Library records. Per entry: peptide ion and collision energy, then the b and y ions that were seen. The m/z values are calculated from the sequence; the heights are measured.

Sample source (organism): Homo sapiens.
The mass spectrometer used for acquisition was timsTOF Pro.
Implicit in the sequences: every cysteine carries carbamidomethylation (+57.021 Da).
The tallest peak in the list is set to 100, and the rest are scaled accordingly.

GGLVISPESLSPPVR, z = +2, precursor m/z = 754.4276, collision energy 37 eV
327.20 36 b4
440.29 32 b5
468.29 56 y4
527.32 45 b6
555.32 31 y5
668.41 29 y6
753.41 15 b8
755.44 9 y7
840.45 40 b9
884.48 19 y8
953.53 3 b10
981.54 100 y9
1040.56 14 b11
1068.57 53 y10
1181.65 33 y11
1280.72 3 y12

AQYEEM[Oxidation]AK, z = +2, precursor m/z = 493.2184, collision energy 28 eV
365.19 68 y3
494.23 92 y4
621.25 71 b5
623.27 70 y5
768.29 100 b6
786.33 36 y6
914.39 96 y7

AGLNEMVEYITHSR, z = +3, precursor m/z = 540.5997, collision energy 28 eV
356.19 55 b4
388.71 57 y6²⁺
399.21 58 y3
485.24 41 b5
500.26 56 y4
502.76 77 y8²⁺
568.28 58 y9²⁺
613.34 51 y5
632.80 66 y10²⁺
689.82 50 y11²⁺
746.37 46 y12²⁺
776.40 84 y6
905.45 86 y7
1004.52 34 y8
1135.56 100 y9

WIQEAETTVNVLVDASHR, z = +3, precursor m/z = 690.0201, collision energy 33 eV
300.17 79 b2
399.21 100 y3
470.25 44 y4
505.77 82 y9²⁺
557.27 36 b4
585.27 58 y5
628.31 81 b5
684.34 36 y6
757.35 71 b6
797.43 59 y7
884.94 46 y16²⁺
896.49 36 y8
941.49 41 y17²⁺
1010.54 14 y9
1109.61 48 y10
1210.65 41 y11

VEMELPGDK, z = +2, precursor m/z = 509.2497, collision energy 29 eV
319.16 34 y3
360.16 51 b3
416.21 100 y4
529.30 21 y5
658.34 45 y6
789.38 69 y7
918.42 37 y8

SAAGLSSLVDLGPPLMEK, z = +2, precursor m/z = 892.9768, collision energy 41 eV
276.16 96 y2
287.14 100 b4
400.22 75 b5
407.20 57 y3
487.25 62 b6
574.28 82 b7
617.33 61 y5
687.37 54 b8
714.39 100 y6
771.41 98 y7
786.44 45 b9
884.49 66 y8
901.46 81 b10
999.52 44 y9
1071.57 65 b12
1098.59 95 y10
1211.67 46 y11
1298.70 53 y12
1509.80 11 b16

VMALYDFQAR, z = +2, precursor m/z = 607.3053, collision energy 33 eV
302.15 53 b3
521.28 33 y4
636.31 47 y5
799.37 100 y6
912.46 65 y7
983.49 87 y8
1114.54 34 y9

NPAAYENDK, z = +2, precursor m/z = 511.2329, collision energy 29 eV
283.14 100 b3
505.23 54 y4
668.29 83 y5
739.33 51 y6
810.36 90 y7
907.42 67 y8

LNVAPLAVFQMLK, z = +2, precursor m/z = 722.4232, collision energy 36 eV
666.36 100 y5
765.43 71 y6
836.47 74 y7
1046.61 87 y9
1117.64 55 y10

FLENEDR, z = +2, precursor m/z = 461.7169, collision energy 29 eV
261.16 7 b2
290.15 16 y2
419.19 24 y3
533.23 68 y4
662.27 69 y5
748.31 7 b6
775.36 100 y6

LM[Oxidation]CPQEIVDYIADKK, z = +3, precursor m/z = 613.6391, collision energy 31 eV
421.16 98 b3
461.27 60 y4
476.26 70 y8²⁺
574.36 78 y5
646.27 48 b5
709.88 17 y12²⁺
737.42 18 y6
775.31 87 b6
852.45 100 y7
863.41 50 y14²⁺
951.51 70 y8
1064.60 38 y9
1193.64 50 y10
1418.75 34 y12

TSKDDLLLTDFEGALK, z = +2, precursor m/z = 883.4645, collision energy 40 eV
317.18 80 b3
388.26 100 y4
547.24 91 b5
660.32 59 b6
664.37 57 y6
773.40 44 b7
779.39 67 y7
880.44 46 y8
886.49 22 b8
987.54 51 b9
993.53 37 y9
1102.56 49 b10
1106.61 55 y10
1219.69 46 y11

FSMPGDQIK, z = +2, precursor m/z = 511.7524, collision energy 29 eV
235.11 100 b2
503.28 66 y4
560.30 41 y5
657.36 38 y6
788.40 63 y7
875.43 63 y8